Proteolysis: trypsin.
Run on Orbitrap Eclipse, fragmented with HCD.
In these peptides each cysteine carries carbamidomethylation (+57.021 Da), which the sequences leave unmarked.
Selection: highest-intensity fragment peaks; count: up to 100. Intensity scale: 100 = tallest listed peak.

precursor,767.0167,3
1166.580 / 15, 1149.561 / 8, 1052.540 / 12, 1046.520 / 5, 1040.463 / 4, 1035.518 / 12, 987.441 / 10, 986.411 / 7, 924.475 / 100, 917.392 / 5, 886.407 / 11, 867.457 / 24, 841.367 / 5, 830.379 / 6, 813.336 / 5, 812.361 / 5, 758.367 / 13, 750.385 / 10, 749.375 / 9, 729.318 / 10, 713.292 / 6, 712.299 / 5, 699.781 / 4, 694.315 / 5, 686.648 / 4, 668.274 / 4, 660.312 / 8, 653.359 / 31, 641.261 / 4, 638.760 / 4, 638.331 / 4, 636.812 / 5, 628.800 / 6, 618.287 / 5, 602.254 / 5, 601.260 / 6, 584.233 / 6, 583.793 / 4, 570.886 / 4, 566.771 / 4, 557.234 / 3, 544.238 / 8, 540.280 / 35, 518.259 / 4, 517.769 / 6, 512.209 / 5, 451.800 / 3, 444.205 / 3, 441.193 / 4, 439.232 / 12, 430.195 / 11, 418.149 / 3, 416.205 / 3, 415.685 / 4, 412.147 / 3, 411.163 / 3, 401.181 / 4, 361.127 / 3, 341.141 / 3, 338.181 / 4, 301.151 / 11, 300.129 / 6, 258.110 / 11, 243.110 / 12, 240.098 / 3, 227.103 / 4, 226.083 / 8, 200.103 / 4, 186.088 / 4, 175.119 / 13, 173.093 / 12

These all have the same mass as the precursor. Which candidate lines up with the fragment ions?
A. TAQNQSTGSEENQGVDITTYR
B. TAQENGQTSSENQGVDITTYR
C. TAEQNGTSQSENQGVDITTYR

TAQENGQTSSENQGVDITTYR, candidate B. Totals of matched b and y ions: 12 for A, 18 for B and 15 for C.

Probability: 0.99
Fragment assignments: y1 175.12, y2 338.18, y3 439.23, y4 540.28, y5 653.36, y7 867.46, y8 924.48, y9 1052.54, y10 1166.58, y10 2+ 583.79, b2 173.09, b3 301.15, b4 430.20, b5 544.24, b6 601.26, b7 729.32, b8 830.38, b9 917.39, y6-H2O 750.39, y9-NH3 1035.52, y9-H2O 2+ 517.77, y9-NH3 2+ 518.26, y10-NH3 1149.56, b6-NH3 584.23, b7-NH3 712.30, b8-H2O 812.36, b8-NH3 813.34, b10-H2O 986.41, int(GQ) 186.09, int(AQ) 200.10, int(QE-H2O) 240.10, int(NQ) 243.11, int(QE) 258.11, int(NGQ) 300.13, int(NGQT) 401.18